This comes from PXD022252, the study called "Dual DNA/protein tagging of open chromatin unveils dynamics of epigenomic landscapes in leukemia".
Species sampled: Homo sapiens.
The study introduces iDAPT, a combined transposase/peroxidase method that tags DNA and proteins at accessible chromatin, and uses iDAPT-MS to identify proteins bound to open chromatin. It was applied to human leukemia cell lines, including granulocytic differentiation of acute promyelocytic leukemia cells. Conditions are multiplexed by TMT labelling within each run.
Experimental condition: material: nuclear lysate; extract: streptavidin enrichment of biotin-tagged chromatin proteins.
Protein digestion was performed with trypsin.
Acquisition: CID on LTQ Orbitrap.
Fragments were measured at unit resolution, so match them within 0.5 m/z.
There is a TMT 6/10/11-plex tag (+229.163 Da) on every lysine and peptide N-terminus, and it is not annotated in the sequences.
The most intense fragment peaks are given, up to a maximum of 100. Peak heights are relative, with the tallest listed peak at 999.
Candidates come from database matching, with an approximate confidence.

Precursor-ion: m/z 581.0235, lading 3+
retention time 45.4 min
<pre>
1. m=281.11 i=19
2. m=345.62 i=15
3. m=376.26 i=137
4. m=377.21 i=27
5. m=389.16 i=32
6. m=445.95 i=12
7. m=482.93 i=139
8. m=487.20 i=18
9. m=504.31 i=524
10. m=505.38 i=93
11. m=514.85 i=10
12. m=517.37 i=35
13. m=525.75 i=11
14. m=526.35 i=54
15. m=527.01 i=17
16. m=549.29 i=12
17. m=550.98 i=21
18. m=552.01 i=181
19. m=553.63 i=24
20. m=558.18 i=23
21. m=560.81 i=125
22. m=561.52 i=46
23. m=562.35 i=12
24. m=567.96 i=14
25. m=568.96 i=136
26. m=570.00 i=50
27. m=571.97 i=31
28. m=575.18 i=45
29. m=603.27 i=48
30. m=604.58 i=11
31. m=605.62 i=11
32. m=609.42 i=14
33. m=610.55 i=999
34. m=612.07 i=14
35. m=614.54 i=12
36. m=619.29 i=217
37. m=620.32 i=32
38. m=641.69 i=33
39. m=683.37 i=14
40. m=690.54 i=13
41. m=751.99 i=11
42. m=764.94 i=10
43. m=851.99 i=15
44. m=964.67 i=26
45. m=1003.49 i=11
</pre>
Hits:
- PTAAAPIISSVQK [99%]
Modified residues: only the fixed ones
Calculated mass: 1740.0551 Da
Matched intensity: 75%
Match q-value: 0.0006
Neutral mass: 1740.049 Da
Interpreted peaks:
m/z 376.26: y1
m/z 377.21: y1 13C
m/z 389.16: y5^2
m/z 482.93: b8^2
m/z 504.31: y2
m/z 505.38: y2 13C
m/z 517.37: b9-18^2
m/z 526.35: b9^2
m/z 550.98: y8^2
m/z 560.81: b10-18^2
m/z 575.18: prec-18^3
m/z 603.27: y3
m/z 610.55: b11-18^2
m/z 619.29: b11^2
m/z 964.67: b8